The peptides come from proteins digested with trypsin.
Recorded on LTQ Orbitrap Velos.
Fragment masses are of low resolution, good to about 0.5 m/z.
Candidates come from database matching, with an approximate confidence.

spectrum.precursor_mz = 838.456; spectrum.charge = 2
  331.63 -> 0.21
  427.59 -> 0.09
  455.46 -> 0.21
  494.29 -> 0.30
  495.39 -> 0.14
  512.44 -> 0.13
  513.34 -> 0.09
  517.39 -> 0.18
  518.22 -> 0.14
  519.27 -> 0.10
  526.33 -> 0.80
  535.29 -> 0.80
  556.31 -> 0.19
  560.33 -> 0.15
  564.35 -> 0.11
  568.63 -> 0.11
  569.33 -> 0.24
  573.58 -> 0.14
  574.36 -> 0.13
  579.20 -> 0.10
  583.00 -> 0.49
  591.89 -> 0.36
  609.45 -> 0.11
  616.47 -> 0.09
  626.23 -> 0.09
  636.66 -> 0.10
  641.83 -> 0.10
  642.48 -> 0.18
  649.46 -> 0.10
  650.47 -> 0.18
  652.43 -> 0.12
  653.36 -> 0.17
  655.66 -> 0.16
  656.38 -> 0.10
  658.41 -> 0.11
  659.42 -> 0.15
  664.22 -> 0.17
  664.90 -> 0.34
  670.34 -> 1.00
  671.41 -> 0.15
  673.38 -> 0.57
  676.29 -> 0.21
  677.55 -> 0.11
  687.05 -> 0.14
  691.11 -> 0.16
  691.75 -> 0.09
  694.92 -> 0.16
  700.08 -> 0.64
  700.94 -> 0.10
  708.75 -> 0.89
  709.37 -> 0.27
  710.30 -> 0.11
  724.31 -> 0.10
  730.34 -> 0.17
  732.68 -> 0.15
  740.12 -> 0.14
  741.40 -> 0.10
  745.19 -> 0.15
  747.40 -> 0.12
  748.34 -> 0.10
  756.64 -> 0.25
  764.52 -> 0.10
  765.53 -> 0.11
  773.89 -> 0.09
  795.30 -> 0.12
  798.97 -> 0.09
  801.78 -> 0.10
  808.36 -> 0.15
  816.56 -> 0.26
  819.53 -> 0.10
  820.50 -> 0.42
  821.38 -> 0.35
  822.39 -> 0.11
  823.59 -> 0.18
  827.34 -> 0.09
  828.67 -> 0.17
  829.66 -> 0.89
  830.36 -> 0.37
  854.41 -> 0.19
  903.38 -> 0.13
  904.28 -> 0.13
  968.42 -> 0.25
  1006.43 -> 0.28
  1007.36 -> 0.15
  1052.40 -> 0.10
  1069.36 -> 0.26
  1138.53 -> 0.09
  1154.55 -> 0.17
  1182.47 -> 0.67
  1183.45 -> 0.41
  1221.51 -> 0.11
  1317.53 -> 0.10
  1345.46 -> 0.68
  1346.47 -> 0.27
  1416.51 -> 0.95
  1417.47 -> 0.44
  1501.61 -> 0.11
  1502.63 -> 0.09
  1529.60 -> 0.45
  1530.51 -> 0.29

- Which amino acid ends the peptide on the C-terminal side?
  Lysine (K).

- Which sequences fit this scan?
  RQAVTNPSNTLYAIK
P(correct): 0.99

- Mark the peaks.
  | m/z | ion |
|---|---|
| 494.29 | y4 |
| 495.39 | y4 M+1 |
| 535.29 | b10 2+ |
| 556.31 | b5 |
| 591.89 | b11 2+ |
| 653.36 | b6-NH3 |
| 670.34 | b6 |
| 671.41 | b6 M+1 |
| 673.38 | b12 2+ |
| 829.66 | prec-H2O 2+ |
| 830.36 | prec-NH3 2+ |
| 854.41 | b8 |
| 968.42 | b9 |
| 1006.43 | y9 |
| 1007.36 | y9 M+1 |
| 1052.40 | b10-NH3 |
| 1069.36 | b10 |
| 1182.47 | b11 |
| 1183.45 | b11 M+1 |
| 1221.51 | y11 |
| 1345.46 | b12 |
| 1346.47 | b12 M+1 |
| 1416.51 | b13 |
| 1417.47 | b13 M+1 |
| 1529.60 | b14 |
| 1530.51 | b14 M+1 |

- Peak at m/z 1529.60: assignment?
  m/z 1529.60 is assigned as b14, that is, the first 14 residues (RQAVTNPSNTLYAI), charge 1+.

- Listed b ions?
  b5, b6, b8, b9, b10, b11, b12, b13 and b14.

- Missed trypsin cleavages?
  1; cleavage was missed after R1.

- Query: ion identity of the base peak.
  Identity of m/z 670.34: b6 - the first 6 residues (RQAVTN), charge 1+.